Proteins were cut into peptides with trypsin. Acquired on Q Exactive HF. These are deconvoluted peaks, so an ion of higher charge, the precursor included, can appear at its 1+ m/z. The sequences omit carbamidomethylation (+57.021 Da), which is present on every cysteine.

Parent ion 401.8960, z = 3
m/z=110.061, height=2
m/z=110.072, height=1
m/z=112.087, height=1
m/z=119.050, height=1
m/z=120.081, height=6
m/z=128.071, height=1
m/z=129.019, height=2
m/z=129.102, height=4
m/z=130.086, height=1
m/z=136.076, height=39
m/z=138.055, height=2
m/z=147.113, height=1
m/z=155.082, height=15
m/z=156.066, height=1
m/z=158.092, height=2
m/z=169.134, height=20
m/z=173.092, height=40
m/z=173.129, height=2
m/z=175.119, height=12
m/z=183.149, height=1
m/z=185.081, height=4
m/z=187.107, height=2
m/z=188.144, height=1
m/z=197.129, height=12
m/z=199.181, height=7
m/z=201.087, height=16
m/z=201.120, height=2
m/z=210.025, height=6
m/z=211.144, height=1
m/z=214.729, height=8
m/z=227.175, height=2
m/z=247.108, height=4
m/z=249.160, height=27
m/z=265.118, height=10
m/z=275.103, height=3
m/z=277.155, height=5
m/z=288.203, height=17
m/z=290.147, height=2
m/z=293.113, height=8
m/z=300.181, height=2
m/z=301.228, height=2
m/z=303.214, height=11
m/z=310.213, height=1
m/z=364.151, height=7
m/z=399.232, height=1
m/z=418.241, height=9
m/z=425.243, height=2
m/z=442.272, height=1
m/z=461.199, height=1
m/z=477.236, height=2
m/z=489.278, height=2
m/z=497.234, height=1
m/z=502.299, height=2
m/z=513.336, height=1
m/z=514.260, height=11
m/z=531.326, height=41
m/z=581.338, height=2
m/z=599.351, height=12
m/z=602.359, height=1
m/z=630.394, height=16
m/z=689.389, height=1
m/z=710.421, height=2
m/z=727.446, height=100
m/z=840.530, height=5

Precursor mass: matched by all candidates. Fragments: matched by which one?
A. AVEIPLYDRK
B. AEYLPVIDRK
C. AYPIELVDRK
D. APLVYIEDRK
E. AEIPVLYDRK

Candidate B.

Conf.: 99%
Explained peaks: imm. R-NH3 at 112.087; y1-H2O at 129.102; y1-NH3 at 130.086; imm. Y at 136.076; y1 at 147.113; int. PV-CO at 169.134; a2 at 173.092; int. LP-CO at 183.149; int. PV at 197.129; b2 at 201.087; int. LP at 211.144; int. YL-CO at 249.160; int. EY-CO at 265.118; int. EY-H2O at 275.103; int. YL at 277.155; int. EY at 293.113; y2 at 303.214; int. LPV at 310.213; b3 at 364.151; y3 at 418.241; b4 at 477.236; y8²⁺ at 502.299; y4 at 531.326; int. PVIDR at 581.338; y5 at 630.394; y6-NH3 at 710.421; y6 at 727.446; y7 at 840.530